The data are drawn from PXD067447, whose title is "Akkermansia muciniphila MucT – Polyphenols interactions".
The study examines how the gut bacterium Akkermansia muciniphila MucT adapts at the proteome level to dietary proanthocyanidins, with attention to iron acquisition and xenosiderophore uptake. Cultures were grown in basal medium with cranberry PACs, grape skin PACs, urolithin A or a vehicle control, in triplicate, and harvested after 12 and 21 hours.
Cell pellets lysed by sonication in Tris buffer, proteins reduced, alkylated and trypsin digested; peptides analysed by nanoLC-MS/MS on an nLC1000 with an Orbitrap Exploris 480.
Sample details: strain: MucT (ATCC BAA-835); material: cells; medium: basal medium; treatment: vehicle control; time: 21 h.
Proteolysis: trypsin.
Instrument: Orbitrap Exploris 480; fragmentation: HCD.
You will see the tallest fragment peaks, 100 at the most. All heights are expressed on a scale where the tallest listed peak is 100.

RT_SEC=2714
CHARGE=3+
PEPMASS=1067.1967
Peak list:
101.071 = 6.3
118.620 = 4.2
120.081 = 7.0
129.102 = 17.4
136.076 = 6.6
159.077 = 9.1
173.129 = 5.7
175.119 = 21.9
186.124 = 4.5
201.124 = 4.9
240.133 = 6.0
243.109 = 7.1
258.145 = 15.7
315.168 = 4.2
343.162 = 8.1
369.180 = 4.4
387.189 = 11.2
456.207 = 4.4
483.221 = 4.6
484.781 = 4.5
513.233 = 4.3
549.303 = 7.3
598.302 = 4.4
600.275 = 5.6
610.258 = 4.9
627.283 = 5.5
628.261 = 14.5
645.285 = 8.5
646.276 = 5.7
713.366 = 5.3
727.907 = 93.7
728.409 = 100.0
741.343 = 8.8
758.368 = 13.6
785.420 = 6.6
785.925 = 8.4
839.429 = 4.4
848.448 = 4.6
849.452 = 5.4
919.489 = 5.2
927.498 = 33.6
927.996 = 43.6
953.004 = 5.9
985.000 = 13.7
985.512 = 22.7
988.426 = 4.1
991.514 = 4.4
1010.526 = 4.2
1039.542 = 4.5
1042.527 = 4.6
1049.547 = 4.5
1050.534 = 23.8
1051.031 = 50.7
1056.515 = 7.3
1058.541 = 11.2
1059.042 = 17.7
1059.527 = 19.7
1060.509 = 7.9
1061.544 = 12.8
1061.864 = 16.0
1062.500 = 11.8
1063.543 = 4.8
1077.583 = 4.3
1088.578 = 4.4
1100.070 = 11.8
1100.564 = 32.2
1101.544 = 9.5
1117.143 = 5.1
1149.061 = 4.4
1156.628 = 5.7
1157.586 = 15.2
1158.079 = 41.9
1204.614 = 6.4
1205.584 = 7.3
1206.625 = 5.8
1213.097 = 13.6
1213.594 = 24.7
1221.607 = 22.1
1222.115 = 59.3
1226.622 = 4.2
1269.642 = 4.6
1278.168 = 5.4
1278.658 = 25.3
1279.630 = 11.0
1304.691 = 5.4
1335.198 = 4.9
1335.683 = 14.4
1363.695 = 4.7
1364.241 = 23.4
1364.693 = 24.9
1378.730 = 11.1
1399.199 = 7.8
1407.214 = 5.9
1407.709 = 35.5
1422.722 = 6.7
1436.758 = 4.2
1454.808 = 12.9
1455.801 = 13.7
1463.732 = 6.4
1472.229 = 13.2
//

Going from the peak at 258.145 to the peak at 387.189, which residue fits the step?
Subtraction gives 129.044, which matches the residue mass of glutamate (E) (129.043).

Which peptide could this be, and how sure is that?
TGVESGNIQDVMDGNLDPFIEAMLRGHKR [secure, 99%]

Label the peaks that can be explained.
101.071: immonium Q, 120.081: immonium F, 159.077: b2, 175.119: y1, 240.133: b3-H2O, 258.145: b3, 343.162: QDV internal, 369.180: b4-H2O, 387.189: b4, 456.207: b5-H2O, 484.781: y8^2, 513.233: b6-H2O, 549.303: y9^2, 627.283: b7-H2O, 628.261: b7-NH3, 645.285: b7, 727.907: y12^2, 728.409: y12^2 isotope, 741.343: b8-NH3, 758.368: b8, 785.420: y13^2, 785.925: y13^2 isotope, 927.498: y16^2, 927.996: y16^2 isotope, 985.000: y17^2, 1050.534: y18^2, 1051.031: y18^2 isotope, 1100.070: y19^2, 1149.061: y20-NH3^2, 1157.586: y20^2, 1213.097: y21-NH3^2, 1213.594: y21-NH3^2 isotope, 1221.607: y21^2, 1222.115: y21^2 isotope, 1269.642: y22-NH3^2, 1278.168: y22^2, 1363.695: y24^2, 1407.214: y25^2, 1454.808: y12, 1455.801: y12 isotope

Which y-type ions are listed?
y1, y8, y9, y12, y13, y16, y17, y18, y19, y20, y21, y22, y24 and y25.

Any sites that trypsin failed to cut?
2 missed, following R25 and K28.

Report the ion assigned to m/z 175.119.
m/z 175.119: y1, the last residue (R), charge 1+.

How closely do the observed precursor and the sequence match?
theoretical_mz=1067.1923; error=+4.1 ppm.